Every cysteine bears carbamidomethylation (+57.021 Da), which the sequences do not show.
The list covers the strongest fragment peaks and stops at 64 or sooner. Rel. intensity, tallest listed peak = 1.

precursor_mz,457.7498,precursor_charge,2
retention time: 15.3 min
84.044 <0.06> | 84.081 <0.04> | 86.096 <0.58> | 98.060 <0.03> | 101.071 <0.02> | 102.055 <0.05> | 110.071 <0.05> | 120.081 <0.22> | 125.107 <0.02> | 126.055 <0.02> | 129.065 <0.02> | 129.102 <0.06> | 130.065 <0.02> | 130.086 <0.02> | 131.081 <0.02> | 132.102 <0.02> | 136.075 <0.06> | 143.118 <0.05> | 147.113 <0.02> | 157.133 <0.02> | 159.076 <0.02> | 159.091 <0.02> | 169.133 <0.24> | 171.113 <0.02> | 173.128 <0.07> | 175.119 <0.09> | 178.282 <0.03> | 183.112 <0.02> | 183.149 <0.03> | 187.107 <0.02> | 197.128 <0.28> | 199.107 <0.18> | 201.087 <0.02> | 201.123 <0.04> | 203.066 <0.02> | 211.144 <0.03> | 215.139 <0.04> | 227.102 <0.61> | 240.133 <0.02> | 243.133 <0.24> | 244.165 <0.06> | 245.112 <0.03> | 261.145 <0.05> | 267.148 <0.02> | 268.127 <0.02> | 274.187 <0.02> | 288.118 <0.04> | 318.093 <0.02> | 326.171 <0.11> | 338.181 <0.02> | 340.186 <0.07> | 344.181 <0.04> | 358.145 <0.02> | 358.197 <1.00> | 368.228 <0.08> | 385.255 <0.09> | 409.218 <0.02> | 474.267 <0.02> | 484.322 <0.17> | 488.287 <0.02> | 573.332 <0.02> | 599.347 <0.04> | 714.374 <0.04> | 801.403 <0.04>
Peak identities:
  175.119 y1 +R
  385.255 y3 +PI
  484.322 y4 +V
  599.347 y5 +D
  714.374 y6 +D
  801.403 y7 +S
  201.123 b2 +LS
  368.228 y3-NH3
  183.112 b2-H2O
  173.128 a2
  318.093 internal-SDD
  86.096 imm L/I
Potential peptides:
#1 LSDDVPIR (90%)
Modifications: none
Elemental formula: C39H67N11O14
Calculated mass: 913.4869 Da
Precursor error: -2.0 ppm
Bond coverage: 6 of 7
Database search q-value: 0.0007
Protein match: UV excision repair protein RAD23 homolog A (RAD23A, P54725)
Species: Homo sapiens
Neutral mass: 913.485 Da
Specificity: one end was not made by the enzyme
Stretches of unproven order: P6-I7

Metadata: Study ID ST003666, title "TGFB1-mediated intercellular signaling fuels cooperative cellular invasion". Derived from Homo sapiens. enzyme=trypsin. Instrument: Thermo Orbitrap Fusion Lumos Tribrid; fragmentation: HCD.